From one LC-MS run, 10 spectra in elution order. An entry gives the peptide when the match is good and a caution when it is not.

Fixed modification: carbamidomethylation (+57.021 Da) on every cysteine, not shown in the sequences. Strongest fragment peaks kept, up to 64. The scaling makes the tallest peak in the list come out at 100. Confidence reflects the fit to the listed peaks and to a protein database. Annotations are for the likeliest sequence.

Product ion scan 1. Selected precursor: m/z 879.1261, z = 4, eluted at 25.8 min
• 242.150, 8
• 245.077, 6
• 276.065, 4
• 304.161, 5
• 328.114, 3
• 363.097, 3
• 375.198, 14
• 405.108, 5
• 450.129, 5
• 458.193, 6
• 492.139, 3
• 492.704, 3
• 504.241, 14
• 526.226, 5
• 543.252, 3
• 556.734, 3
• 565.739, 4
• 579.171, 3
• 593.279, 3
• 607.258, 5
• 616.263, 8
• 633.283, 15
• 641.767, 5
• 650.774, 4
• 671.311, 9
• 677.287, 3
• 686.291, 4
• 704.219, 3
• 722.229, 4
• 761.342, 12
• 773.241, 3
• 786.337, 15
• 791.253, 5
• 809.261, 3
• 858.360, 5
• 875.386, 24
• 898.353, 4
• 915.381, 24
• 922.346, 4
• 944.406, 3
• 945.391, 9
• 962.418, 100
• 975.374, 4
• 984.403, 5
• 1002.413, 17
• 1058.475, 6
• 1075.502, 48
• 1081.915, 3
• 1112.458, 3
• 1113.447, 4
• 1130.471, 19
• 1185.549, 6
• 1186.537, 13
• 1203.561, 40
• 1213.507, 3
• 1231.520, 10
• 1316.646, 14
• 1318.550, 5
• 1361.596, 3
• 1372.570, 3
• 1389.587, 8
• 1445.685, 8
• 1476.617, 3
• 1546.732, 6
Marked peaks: y8 at 962.418, y9 at 1075.502, y10 at 1203.561, y7 at 875.386, b8 at 915.381, b10 at 1130.471, b9 at 1002.413, b7 at 786.337, y5 at 633.283, y4 at 504.241, y3 at 375.198, y11 at 1316.646, y10-NH3 at 1186.537, y6 at 761.342, b11 at 1231.520, y8-NH3 at 945.391, b6 at 671.311, internal-IQ at 242.150, b11++ at 616.263, y12 at 1445.685, b13 at 1389.587, y13 at 1546.732, internal-DE at 245.077, b8++ at 458.193, y9-NH3 at 1058.475, y10-H2O at 1185.549, b11-H2O++ at 607.258, b12 at 1318.550, internal-SSCD at 450.129, y7-NH3 at 858.360, b9-H2O at 984.403, internal-CDE at 405.108, b5-NH3 at 526.226, y2 at 304.161, internal-CD at 276.065, b10++ at 565.739, b13-H2O++ at 686.291, b10-NH3 at 1113.447, b8-NH3 at 898.353, b12-H2O++ at 650.774, b18-H2O++ at 975.374, b9-H2O++ at 492.704, y8-H2O at 944.406, b5 at 543.252, b10-H2O at 1112.458, b14 at 1476.617, a13 at 1361.596, internal-SCDE at 492.139, y10-H2O++ at 593.279, b10-H2O++ at 556.734, internal-SCD at 363.097, b13-NH3 at 1372.570, b11-H2O at 1213.507
Proposed peptide: KGNENQDESQTSASSCDETEIQISNQEEAER [confident]
PTMs: only the fixed ones; Elemental formula: C135H217N43O65S; Cleavages seen: 22 of 30; Residues the ladder does not order: K1-N5, S15-E18, E30-R31

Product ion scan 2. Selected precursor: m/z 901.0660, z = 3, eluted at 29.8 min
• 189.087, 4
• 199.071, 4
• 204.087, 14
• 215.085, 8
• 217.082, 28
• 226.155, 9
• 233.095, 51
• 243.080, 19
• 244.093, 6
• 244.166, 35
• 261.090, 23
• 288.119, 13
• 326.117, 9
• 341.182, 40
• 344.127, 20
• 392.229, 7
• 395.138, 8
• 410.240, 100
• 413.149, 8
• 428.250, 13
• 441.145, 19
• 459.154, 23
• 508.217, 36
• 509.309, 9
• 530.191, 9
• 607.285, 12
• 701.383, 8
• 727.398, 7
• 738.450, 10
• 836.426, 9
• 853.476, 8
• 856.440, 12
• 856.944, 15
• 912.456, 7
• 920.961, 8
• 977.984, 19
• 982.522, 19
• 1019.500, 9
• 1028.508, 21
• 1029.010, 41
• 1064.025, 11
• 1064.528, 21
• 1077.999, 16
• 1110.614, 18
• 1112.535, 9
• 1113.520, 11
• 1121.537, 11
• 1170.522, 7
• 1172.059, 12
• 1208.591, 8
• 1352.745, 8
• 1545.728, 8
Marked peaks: y4-H3PO4 at 410.240, a2 at 233.095, y18-H3PO4++ isotope at 1029.010, y4 at 508.217, y2 at 244.166, internal-TD at 217.082, b2 at 261.090, b4-H2O at 459.154, y18-H3PO4++ at 1028.508, y19-H3PO4++ isotope at 1064.528, b3-H2O at 344.127, y9-H3PO4 at 982.522, b2-H2O at 243.080, y17-H3PO4++ at 977.984, y10-H3PO4 at 1110.614, y15-H3PO4++ isotope at 856.944, internal-TDA at 288.119, y5 at 607.285, y15-H3PO4++ at 856.440, y21-H3PO4++ at 1172.059, y20-H3PO4++ at 1121.537, y19-H3PO4++ at 1064.025, y7-H3PO4 at 738.450, b5-H2O at 530.191, y2-H2O at 226.155, y7 at 836.426, y5-H3PO4 at 509.309, y10 at 1208.591, y16-H3PO4++ at 920.961, y8-H3PO4 at 853.476, y12-H3PO4 at 1352.745, y13-H3PO4++ at 727.398, y20++ at 1170.522, internal-NE at 244.093, internal-TD-H2O at 199.071, internal-TD-CO at 189.087
Proposed peptide: EMTDATNEEETEIKEDTKVPS(ph)PK [confident]
PTMs: phosphorylation on S21; Elemental formula: C108H178N27O49PS; Cleavages seen: 7 of 22; Residues the ladder does not order: E1-M2, D4-I13, K14-D16, T17-K18, P20-S21, P22-K23

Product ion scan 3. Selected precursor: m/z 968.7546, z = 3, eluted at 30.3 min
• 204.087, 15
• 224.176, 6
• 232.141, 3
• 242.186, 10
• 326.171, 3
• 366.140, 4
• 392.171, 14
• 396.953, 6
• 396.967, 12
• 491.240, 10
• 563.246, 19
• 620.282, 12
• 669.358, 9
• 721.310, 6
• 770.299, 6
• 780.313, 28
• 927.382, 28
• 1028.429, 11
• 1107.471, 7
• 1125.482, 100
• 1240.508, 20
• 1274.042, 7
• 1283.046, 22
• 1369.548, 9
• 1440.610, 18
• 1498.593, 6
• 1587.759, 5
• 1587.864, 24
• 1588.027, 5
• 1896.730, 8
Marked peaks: y9 at 1125.482, y6 at 780.313, y7 at 927.382, y22-H3PO4++ at 1283.046, y10 at 1240.508, y9++ at 563.246, y3 at 392.171, y5 at 620.282, y8 at 1028.429, b2 at 242.186, y4 at 491.240, internal-PVENTK at 669.358, y11 at 1369.548, y16-H3PO4 at 1896.730, y9-H2O at 1107.471, b2-H2O at 224.176, y12 at 1498.593, internal-PVE at 326.171, y2 at 232.141
Proposed peptide: KIPVENTKAS(ph)EEEEDPTFCEVCGR [likely] / KIPVENT(ph)KASEEEEDPTFCEVCGR [unlikely]

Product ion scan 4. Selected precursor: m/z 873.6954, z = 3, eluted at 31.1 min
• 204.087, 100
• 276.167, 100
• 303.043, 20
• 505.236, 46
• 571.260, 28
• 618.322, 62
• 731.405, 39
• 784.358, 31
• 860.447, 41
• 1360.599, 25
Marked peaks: y2 at 276.167, y5 at 618.322, y4 at 505.236, y7 at 860.447, y6 at 731.405, b7-H3PO4 at 784.358, b10-H3PO4++ at 571.260
Proposed peptide: KREEGS(ph)DIEDEDM(ox)EELLNDTR [probable]
PTMs: phosphorylation on S6 and oxidation on M13; Elemental formula: C100H164N29O49PS; Cleavages seen: 5 of 20; Residues the ladder does not order: K1-E14, N18-D19, T20-R21

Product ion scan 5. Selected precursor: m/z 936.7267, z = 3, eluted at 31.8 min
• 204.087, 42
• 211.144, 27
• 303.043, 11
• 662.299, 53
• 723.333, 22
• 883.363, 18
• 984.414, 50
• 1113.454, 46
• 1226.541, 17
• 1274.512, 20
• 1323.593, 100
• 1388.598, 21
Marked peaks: y11 at 1323.593, y11++ at 662.299, y8 at 984.414, y9 at 1113.454, internal-IP at 211.144, y6 at 723.333, b12-H3PO4 at 1274.512, y7 at 883.363, y10 at 1226.541
Proposed peptide: AEQDS(ph)DNKSSTEIPLETCCSSELK [unlikely] / AEQDSDNKSS(ph)TEIPLETCCSSELK [unlikely] / AEQDSDNKS(ph)STEIPLETCCSSELK [unlikely] / AEQDSDNKSST(ph)EIPLETCCSSELK [unlikely]

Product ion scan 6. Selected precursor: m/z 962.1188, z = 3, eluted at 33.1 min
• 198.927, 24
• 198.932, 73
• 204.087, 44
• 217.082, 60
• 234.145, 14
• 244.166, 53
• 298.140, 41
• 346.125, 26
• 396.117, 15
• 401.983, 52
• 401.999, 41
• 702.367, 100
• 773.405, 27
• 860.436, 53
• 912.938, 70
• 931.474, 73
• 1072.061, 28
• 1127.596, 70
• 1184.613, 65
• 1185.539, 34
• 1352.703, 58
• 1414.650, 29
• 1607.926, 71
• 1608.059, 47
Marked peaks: y6 at 702.367, y9 at 931.474, y11 at 1127.596, y12 at 1184.613, b2 at 217.082, y14 at 1352.703, y8 at 860.436, internal-APE at 298.140, y7 at 773.405, b3 at 346.125, y2 at 234.145
Proposed peptide: SEEETS(ph)PLVTHQNPAGPVASAPELESK [likely] / SEEET(ph)SPLVTHQNPAGPVASAPELESK [unlikely] / SEEETSPLVT(ph)HQNPAGPVASAPELESK [unlikely]

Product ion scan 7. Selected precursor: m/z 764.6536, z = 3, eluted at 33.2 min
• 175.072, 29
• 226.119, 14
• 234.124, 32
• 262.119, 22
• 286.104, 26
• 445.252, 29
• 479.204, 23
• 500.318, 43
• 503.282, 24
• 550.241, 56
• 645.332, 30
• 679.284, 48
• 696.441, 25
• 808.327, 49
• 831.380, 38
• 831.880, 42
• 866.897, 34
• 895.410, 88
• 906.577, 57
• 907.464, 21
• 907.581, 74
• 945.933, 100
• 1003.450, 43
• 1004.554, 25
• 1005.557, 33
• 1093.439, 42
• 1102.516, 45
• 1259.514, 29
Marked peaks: y18-H3PO4++ at 945.933, y17-H3PO4++ at 895.410, y5 at 550.241, y7 at 808.327, y6 at 679.284, y15-H3PO4++ isotope at 831.880, y10 at 1093.439, y15-H3PO4++ at 831.380, y16-H3PO4++ at 866.897, y12-H3PO4 at 1259.514, b2 at 175.072, b3-H2O at 286.104, y4 at 479.204
Proposed peptide: SSETGAFRVPS(ph)PGMEEAGCSR [confident]
PTMs: phosphorylation on S11; Elemental formula: C89H143N28O37PS2; Cleavages seen: 6 of 20; Residues the ladder does not order: E3-S11, P12-M14, G18-R21

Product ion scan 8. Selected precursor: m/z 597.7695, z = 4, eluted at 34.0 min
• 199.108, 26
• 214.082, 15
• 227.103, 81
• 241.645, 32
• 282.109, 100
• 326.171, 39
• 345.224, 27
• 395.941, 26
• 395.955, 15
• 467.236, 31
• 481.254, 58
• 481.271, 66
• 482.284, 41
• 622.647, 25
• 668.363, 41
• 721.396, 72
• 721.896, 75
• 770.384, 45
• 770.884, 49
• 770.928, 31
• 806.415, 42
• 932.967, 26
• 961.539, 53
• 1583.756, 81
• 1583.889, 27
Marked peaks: internal-PE at 227.103, y13-H3PO4++ isotope at 721.896, y13-H3PO4++ at 721.396, y8++ at 481.271, y8 at 961.539, y13++ isotope at 770.884, y13++ at 770.384, y5 at 668.363, y4 at 482.284, y5-NH3++ at 326.171, y4++ at 241.645, y14-H3PO4++ at 770.928, y3 at 345.224, internal-PE-CO at 199.108, y16++ at 932.967, b3-H3PO4 at 214.082
Proposed peptide: SGS(ph)PDPEVPSRAS(ph)PPVWHAVR [likely] / S(ph)GSPDPEVPSRAS(ph)PPVWHAVR [unlikely] / SGS(ph)PDPEVPS(ph)RASPPVWHAVR [unlikely]

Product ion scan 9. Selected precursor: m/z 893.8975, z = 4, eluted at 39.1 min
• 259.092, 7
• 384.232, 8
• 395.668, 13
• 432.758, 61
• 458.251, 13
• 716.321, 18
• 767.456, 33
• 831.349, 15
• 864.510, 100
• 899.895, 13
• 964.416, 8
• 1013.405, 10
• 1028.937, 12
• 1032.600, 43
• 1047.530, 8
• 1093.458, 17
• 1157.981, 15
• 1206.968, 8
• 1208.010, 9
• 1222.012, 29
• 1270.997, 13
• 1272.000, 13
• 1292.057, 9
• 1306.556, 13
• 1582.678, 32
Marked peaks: y7 at 864.510, y7++ at 432.758, y9 at 1032.600, y6 at 767.456, b21-H3PO4++ at 1222.012, b6 at 716.321, b19-H3PO4++ at 1093.458, b20-H3PO4++ at 1157.981, b7 at 831.349, y3 at 458.251, b16-H3PO4++ at 899.895, b21++ at 1270.997, b18-H3PO4++ at 1028.937, b17++ at 1013.405, b20++ at 1206.968, b17-H3PO4++ at 964.416, y6++ at 384.232, internal-EE at 259.092
Proposed peptide: SLREDDDES(ph)AGENRLEEEEEQPAPPVLPWR [probable]
PTMs: phosphorylation on S9; Elemental formula: C147H227N42O60P; Cleavages seen: 8 of 29; Residues the ladder does not order: S1-D6, E8-E17, P22-A23, P25-L27, P28-R30

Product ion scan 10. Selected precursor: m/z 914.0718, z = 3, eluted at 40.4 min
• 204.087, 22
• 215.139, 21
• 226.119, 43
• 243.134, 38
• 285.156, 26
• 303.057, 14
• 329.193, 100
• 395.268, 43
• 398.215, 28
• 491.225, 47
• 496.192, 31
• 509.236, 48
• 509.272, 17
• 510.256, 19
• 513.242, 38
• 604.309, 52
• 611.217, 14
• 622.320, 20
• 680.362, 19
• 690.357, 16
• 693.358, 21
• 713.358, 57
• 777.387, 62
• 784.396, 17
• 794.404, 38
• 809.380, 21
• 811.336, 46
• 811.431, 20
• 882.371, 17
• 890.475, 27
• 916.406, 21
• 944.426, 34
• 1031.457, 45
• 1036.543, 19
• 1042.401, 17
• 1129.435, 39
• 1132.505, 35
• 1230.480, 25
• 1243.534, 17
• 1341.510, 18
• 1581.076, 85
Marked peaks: y3 at 329.193, y7-H3PO4 at 713.358, y7 at 811.336, y10-H3PO4 at 1031.457, internal-PQ at 226.119, y10 at 1129.435, b2 at 243.134, y5-H3PO4 at 513.242, b8-NH3 at 794.404, y11-H3PO4 at 1132.505, y9-H3PO4 at 944.426, y4 at 496.192, y4-H3PO4 at 398.215, b9-H2O at 890.475, internal-LGN at 285.156, y11 at 1230.480, a2 at 215.139, y17-H3PO4++ at 916.406, b8 at 811.431, b10 at 1036.543, b5-NH3 at 510.256, b7-NH3 at 680.362, y12-NH3 at 1341.510, b5-H2O at 509.272, y9 at 1042.401, y8-H3PO4 at 784.396, y8 at 882.371, y5 at 611.217
Proposed peptide: LELGNLGNPQMSQQTSCASLDS(ph)PGR [probable]
PTMs: phosphorylation on S22; Elemental formula: C107H179N34O44PS2; Cleavages seen: 11 of 24; Residues the ladder does not order: L1-E2, L3-N8, P9-Q10, M11-Q14, S19-L20, P23-R25

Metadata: Sample organism: Homo sapiens. Conditions of this sample: strain: U2OS; material: cells; genotype: stable HA-RelA expression; treatment: vehicle (DMSO); dose: 0.1% DMSO; time: 120 min; medium: DMEM with 10% FBS; extract: anti-HA RelA immunoprecipitation, TiO2 phosphopeptide enrichment. Digestion of the proteins employed trypsin. Fragmentation: HCD; instrument: Q Exactive HF.